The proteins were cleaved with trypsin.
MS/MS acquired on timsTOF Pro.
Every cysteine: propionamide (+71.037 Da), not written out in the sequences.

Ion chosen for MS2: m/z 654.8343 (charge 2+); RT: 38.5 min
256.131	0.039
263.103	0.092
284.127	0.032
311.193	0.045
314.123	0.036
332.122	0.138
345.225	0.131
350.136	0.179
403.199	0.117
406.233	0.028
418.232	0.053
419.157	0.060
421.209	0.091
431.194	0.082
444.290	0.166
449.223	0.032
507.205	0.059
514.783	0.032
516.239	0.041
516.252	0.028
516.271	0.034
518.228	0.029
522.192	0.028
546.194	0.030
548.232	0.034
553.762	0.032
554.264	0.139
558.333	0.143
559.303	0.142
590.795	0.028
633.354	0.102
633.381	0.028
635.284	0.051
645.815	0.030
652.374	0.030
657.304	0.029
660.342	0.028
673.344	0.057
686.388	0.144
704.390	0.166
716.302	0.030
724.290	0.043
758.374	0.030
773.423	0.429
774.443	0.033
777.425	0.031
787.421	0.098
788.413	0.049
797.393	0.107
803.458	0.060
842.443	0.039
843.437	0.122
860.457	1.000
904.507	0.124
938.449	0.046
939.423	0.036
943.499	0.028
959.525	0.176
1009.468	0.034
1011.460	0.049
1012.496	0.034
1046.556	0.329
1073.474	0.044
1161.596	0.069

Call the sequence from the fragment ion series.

The precursor appears at m/z 654.8343 with charge 2+; its neutral mass is 1307.654 Da.

y ladder, read from the C-terminal end, beginning with water plus a proton (19.018):
y ion 345.225: +326.207 = a gap of unknown composition
y ion 444.290: +99.065 = V
y ion 558.333: +114.043 = N
y ion 686.388: +128.055 = Q
y ion 773.423: +87.035 = S
y ion 860.457: +87.034 = S
y ion 959.525: +99.068 = V
y ion 1046.556: +87.031 = S
y ion 1161.596: +115.040 = D
Delta mass, final y ion to intact peptide (MH+): 147.07 = F

Start at 1.007 (a proton) and follow the b series from the N-terminus:
b2 263.103: +262.096 = perhaps D + F, or M + M (order unknown)
b3 350.136: +87.033 = S

Combined: FDSVSSQNV[326.207]. These steps give only the mass of each gap.

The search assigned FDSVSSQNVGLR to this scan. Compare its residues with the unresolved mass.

Gap 326.207 -> GLR (326.207)
Peptide mass: 1307.647 Da (calculated).

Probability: 99%
Peak identities:
- b2, 263.103
- b3-H2O, 332.122
- y3, 345.225
- b3, 350.136
- b4-H2O, 431.194
- y4, 444.290
- y10-H2O++, 514.783
- b5-H2O, 518.228
- y5, 558.333
- prec-H2O++, 645.815
- y6, 686.388
- y7, 773.423
- y8-H2O, 842.443
- y8-NH3, 843.437
- y8, 860.457
- y9, 959.525
- y10, 1046.556
- y11, 1161.596